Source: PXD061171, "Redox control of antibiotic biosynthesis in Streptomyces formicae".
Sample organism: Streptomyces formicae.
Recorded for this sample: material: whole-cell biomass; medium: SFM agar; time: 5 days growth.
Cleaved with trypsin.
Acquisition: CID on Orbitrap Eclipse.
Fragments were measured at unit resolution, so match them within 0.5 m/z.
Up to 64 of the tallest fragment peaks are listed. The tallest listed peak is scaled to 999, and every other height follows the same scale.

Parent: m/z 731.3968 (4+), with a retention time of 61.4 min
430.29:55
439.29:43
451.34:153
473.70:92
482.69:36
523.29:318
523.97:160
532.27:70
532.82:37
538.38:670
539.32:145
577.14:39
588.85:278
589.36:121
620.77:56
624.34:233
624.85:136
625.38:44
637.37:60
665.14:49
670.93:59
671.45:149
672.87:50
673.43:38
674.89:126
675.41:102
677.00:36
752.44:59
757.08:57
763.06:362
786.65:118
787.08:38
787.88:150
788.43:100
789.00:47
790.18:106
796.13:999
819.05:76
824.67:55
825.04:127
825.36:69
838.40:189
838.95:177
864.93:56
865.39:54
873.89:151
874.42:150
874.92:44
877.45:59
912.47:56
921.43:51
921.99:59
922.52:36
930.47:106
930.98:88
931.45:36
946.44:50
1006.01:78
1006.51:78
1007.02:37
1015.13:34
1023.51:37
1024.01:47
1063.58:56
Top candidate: (tmtpro)-SGGANSVSVIATDDK(tmtpro)C(cam)DVSK(tmtpro) [high, 99%]
Modifications: a TMTpro tag on the N-terminus, a TMTpro tag on K15, carbamidomethylation on C16 and a TMTpro tag on K20 | Theoretical neutral mass: 2921.5586 Da | Error: -0.2 ppm | Explained intensity: 35% | Backbone bonds with an ion: 11 of 19 | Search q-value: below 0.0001 | From protein: Ferrous iron transport periplasmic protein EfeO, contains peptidase-M75 domain and (Frequently) cupredoxin-like domain (KY5_2273, A0A291Q6D4) | Location: 35-54 | Taxon: Streptomyces formicae | Neutral mass: 2921.558 Da
Peak assignments:
ion	m/z
y1	451.34
y2	538.38
y3	637.37
y4	752.44
y5	912.47
y8 2+	787.88
y10 2+	873.89
y11 2+	930.47
y13 2+	1023.51
b7	877.45
b9	1063.58
b10 2+	588.85
b11 2+	624.34
b12 2+	674.89
b14 2+	790.18
b15 2+	1006.01
b8-H2O	946.44
y2 isotope	539.32